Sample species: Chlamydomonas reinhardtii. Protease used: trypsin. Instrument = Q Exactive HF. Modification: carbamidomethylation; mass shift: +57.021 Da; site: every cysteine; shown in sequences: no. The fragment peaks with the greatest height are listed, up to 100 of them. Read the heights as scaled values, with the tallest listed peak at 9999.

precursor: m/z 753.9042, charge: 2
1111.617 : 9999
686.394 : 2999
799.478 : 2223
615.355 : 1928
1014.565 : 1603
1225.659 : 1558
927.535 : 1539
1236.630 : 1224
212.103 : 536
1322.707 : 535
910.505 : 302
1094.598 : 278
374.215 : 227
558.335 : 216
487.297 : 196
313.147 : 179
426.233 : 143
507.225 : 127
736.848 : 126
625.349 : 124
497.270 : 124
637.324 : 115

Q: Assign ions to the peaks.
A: 1111.617: y(12), 686.394: y(8), 799.478: y(9), 615.355: y(7), 1014.565: y(11), 1225.659: y(13), 927.535: y(10), 212.103: internal-PN, 1322.707: y(14), 910.505: y(10)-NH3, 1094.598: y(12)-NH3, 374.215: y(4), 558.335: y(6), 487.297: y(5), 313.147: internal-PSQ, 426.233: internal-PSQL, 497.270: internal-PSQLA, 637.324: internal-PNPSQL

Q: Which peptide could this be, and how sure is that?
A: [Acetyl]-AAPNPSQLAGALGAAR (99%)

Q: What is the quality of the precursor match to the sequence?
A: Compared with the calculated m/z (753.9048), the error amounts to -0.8 ppm.